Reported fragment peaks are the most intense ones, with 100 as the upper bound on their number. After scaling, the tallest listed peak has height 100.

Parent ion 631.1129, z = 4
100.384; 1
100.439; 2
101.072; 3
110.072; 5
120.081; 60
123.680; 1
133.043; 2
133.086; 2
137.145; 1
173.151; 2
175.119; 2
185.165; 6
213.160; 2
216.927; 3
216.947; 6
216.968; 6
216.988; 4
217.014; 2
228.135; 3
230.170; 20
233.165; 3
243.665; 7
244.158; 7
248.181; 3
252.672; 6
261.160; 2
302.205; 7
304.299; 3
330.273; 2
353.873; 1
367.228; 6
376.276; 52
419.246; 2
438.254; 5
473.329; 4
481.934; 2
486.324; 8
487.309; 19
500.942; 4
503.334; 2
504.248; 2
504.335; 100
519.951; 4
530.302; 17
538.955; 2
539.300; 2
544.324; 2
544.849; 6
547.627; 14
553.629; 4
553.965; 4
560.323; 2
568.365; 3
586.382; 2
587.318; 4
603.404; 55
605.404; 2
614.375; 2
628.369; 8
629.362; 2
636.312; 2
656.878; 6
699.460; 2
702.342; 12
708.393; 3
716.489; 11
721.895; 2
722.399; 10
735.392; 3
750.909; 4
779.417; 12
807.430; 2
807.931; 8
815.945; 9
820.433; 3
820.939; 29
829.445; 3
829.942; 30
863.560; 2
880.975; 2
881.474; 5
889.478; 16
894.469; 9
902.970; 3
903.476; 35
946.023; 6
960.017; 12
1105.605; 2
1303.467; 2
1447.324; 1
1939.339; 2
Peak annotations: 376.276 [y1], 504.335 [y2], 252.672 [y2 2+], 603.404 [y3], 302.205 [y3 2+], 716.489 [y4], 863.560 [y5], 367.228 [b1], 587.318 [b3], 702.342 [b4], 353.873 [b5 3+], 628.369 [b7 2+], 419.246 [b7 3+], 656.878 [b8 2+], 438.254 [b8 3+], 722.399 [b9 2+], 481.934 [b9 3+], 750.909 [b10 2+], 500.942 [b10 3+], 779.417 [b11 2+], 519.951 [b11 3+], 829.942 [b12 2+], 553.629 [b12 3+], 903.476 [b13 2+], 960.017 [b14 2+], 486.324 [y2-H2O], 487.309 [y2-NH3], 244.158 [y2-NH3 2+], 586.382 [y3-NH3], 699.460 [y4-NH3], 820.939 [b12-H2O 2+], 894.469 [b13-H2O 2+], 185.165 [internal-LV-CO], 213.160 [internal-LV], 228.135 [internal-VQ], 233.165 [internal-FL-CO], 261.160 [internal-FL], 101.072 [Q immonium], 110.072 [H immonium], 120.081 [F immonium], 230.170 [whole tag], 553.965 [b12 3+ isotope]
Best match: [+229.1629]-HYGDK[+229.1629]PVGMGGTFLVQK[+229.1629]
ID confidence: 0.99
Also possible: none close
Modifications: a TMT 6/10/11-plex tag on the N-terminus, a TMT 6/10/11-plex tag on K5 and a TMT 6/10/11-plex tag on K17; Monoisotopic mass: 2520.4131 Da; Precursor error: +3.7 ppm; Matched intensity: 76%; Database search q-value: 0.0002; Observed mass: 2520.422 Da

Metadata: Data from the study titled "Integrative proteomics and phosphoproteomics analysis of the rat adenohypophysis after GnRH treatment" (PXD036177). The material is from Rattus norvegicus. Peptides were generated by digestion with trypsin. Instrument: Q Exactive HF (fragmentation by HCD).